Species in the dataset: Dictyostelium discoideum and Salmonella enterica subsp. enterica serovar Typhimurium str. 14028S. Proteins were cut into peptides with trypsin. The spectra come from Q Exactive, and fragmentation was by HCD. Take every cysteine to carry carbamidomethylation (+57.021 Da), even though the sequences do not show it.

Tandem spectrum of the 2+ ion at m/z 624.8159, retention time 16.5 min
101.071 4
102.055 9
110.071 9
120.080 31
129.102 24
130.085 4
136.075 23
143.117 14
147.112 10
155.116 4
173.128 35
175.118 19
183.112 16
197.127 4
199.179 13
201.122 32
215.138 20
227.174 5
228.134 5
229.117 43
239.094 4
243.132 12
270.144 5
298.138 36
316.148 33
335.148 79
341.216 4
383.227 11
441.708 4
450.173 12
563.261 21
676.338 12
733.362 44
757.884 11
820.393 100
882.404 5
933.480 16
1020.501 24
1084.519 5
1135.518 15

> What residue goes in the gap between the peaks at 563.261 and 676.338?
The interval measures 113.077 and matches leucine or isoleucine (L/I), residue mass 113.084.

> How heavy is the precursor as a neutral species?
Using (m/z − 1.00728) × 2, the mass is 1247.617 Da.

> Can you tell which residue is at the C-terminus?
Arginine, symbol R.

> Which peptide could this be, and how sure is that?
LDSLSGLLDCR (99%)

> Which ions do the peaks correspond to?
820.393 [y7]; 335.148 [y2]; 733.362 [y6]; 229.117 [b2]; 298.138 [b3-H2O]; 316.148 [b3]; 201.122 [a2]; 1020.501 [y9]; 563.261 [y4]; 175.118 [y1]; 933.480 [y8]; 1135.518 [y10]; 199.179 [internal LL-CO]; 676.338 [y5]; 450.173 [y3]; 227.174 [internal LL]